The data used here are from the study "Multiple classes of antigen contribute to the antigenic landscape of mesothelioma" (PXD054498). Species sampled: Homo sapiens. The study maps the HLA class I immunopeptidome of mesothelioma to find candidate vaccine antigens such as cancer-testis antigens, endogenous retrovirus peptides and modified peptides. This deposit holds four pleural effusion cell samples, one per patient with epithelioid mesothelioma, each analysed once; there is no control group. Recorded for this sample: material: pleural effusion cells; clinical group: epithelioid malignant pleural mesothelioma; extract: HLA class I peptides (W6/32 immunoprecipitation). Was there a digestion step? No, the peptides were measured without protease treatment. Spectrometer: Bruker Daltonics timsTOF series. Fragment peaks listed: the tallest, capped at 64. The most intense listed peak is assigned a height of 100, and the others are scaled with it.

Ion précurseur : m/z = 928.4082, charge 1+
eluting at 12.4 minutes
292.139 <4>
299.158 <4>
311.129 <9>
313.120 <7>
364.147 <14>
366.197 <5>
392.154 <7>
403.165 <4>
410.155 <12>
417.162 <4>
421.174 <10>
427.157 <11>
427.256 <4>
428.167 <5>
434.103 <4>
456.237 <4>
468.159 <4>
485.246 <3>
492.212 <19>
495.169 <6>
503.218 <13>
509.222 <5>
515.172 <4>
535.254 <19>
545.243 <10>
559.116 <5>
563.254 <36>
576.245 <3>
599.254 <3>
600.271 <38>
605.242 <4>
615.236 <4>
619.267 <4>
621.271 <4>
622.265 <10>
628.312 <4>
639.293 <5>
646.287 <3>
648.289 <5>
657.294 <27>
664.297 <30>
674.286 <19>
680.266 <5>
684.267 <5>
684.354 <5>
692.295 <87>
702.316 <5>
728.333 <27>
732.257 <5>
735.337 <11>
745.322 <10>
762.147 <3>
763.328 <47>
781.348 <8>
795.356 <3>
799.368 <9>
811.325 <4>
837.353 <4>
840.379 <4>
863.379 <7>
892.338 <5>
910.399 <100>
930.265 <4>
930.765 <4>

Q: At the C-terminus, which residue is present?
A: F, that is, phenylalanine.

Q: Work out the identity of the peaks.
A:
y4	503.218
y5 +P	600.271
y6 +G	657.294
y7 +A	728.333
y8 +A	799.368
b6	563.254
b7 +E	692.295
b8 +A	763.328
y6-H2O	639.293
y8-H2O	781.348
b4-H2O	311.129
b6-H2O	545.243
b7-H2O	674.286
b8-H2O	745.322
a6	535.254
a7	664.297
a8	735.337
prec-H2O	910.399
int GPH	292.139
int GPHE	421.174

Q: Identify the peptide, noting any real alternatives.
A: EAAGPHEAF (confident, 99%)

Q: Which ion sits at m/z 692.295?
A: The peak at m/z 692.295 is the ion b7, which here means the first 7 residues (EAAGPHE), charge 1+.